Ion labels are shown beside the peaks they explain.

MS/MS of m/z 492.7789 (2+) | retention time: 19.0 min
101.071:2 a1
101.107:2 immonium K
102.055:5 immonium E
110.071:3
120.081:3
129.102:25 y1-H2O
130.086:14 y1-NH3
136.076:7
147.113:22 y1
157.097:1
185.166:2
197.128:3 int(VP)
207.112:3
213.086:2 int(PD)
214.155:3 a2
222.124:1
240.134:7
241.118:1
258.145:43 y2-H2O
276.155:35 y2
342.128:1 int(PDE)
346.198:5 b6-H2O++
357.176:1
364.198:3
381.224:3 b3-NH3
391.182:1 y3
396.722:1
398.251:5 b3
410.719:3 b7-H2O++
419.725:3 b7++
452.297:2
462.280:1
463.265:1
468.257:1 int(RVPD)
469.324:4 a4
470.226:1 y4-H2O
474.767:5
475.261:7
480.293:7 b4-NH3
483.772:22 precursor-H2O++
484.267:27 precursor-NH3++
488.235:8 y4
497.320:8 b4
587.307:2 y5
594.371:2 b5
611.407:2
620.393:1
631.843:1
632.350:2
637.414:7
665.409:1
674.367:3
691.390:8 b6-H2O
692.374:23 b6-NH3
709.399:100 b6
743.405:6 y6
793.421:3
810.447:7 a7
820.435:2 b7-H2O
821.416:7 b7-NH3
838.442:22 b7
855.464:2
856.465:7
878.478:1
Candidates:
#1 QLRVPDEK: confident
Mods: none; Mass error: +3.3 ppm; Matched intensity: 85%; Cleavages seen: 6 of 7; Protein: ROK family protein (Amuc_0590, B2UPF0); Position in protein: 436-443; Taxon: Akkermansia muciniphila; Measured neutral mass: 983.543 Da; Termini: one end was not made by the enzyme; Order taken from the database: Q1-L2

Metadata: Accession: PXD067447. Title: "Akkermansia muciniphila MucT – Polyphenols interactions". The biological source of the sample is Akkermansia muciniphila ATCC BAA-835. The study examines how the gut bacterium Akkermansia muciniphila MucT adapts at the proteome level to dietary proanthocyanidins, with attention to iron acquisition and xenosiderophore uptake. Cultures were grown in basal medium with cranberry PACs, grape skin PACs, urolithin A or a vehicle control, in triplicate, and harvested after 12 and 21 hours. Experimental condition: strain: MucT (ATCC BAA-835); material: cells; medium: basal medium; treatment: vehicle control; time: 12 h. The proteins underwent trypsin digestion. Fragmentation was carried out by HCD, with Orbitrap Exploris 480 as the instrument.